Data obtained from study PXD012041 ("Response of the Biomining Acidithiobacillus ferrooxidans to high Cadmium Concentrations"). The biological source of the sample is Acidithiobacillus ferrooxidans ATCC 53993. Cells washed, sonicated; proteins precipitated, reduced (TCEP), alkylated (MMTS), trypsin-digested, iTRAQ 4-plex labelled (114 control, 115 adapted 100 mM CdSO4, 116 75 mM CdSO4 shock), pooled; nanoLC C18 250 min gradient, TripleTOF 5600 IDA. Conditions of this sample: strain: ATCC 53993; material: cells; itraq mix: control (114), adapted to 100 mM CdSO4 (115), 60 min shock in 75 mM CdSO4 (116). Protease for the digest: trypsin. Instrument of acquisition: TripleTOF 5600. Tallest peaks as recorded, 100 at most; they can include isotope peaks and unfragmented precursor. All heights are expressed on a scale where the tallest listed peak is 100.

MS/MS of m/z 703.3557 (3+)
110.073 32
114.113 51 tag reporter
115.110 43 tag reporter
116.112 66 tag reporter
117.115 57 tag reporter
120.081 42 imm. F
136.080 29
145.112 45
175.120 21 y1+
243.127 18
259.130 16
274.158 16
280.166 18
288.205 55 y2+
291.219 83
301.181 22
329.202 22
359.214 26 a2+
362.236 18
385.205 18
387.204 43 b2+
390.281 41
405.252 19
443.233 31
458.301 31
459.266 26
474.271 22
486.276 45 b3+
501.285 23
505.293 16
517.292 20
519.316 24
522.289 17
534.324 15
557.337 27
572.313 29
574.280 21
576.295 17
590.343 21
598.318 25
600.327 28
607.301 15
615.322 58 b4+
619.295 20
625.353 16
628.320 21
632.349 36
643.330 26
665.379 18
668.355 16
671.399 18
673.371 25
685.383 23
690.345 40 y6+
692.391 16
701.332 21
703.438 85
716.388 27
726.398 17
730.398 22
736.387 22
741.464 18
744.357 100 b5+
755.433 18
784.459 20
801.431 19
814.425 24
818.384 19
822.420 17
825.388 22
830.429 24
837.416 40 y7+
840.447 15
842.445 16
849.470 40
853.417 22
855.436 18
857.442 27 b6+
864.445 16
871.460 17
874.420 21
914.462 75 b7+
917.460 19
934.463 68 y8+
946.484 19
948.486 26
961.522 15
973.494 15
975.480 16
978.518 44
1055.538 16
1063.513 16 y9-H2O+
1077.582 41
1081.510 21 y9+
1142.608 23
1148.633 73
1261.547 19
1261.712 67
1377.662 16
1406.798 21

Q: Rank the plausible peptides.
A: [iTRAQ4plex]-NQVEEIGIFPFGTEDLR - confident

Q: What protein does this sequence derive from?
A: Diguanylate cyclase, putative (AFE_1712, B7JB49), residues 56 to 72.